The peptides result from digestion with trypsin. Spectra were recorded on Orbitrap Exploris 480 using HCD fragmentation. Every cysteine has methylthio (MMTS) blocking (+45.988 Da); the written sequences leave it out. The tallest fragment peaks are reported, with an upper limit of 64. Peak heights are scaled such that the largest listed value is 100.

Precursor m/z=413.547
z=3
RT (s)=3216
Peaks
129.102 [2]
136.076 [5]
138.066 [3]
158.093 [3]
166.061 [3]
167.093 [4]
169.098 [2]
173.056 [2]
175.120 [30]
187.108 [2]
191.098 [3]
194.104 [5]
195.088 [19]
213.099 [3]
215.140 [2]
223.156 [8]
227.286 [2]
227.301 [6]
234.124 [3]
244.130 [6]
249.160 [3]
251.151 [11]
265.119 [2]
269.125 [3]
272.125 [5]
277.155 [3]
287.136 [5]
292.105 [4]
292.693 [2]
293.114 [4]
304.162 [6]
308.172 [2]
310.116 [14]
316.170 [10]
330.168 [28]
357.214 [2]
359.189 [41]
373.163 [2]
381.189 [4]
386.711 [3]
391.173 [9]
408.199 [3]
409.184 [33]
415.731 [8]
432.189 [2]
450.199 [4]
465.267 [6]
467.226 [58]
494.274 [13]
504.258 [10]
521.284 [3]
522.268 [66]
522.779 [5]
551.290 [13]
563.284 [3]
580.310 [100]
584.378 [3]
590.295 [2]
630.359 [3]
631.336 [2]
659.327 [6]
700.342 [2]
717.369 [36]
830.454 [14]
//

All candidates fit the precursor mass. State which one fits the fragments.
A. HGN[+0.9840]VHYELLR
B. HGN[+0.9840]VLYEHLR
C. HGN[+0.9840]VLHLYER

C

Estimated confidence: 0.99
Fragment annotation: immonium Y at 136.08, y1-NH3 at 158.09, a2 at 167.09, int(GN[+0.9840]) at 173.06, y1 at 175.12, b2 at 195.09, int(LH-CO) at 223.16, int(LY-CO) at 249.16, int(LH) at 251.15, int(YE-CO) at 265.12, int(GN[+0.9840]V) at 272.13, int(LY) at 277.16, y2-NH3 at 287.14, b3-H2O at 292.11, int(YE) at 293.11, y2 at 304.16, b3 at 310.12, b6++ at 330.17, y5++ at 359.19, a4 at 381.19, b7++ at 386.71, b4-H2O at 391.17, b4 at 409.18, y6++ at 415.73, y3-NH3 at 450.20, y7++ at 465.27, y3 at 467.23, a5 at 494.27, b5-H2O at 504.26, b5 at 522.27, y8++ at 522.78, y9++ at 551.29, y4-NH3 at 563.28, y4 at 580.31, a6 at 631.34, b6 at 659.33, y5-NH3 at 700.34, y5 at 717.37, y6 at 830.45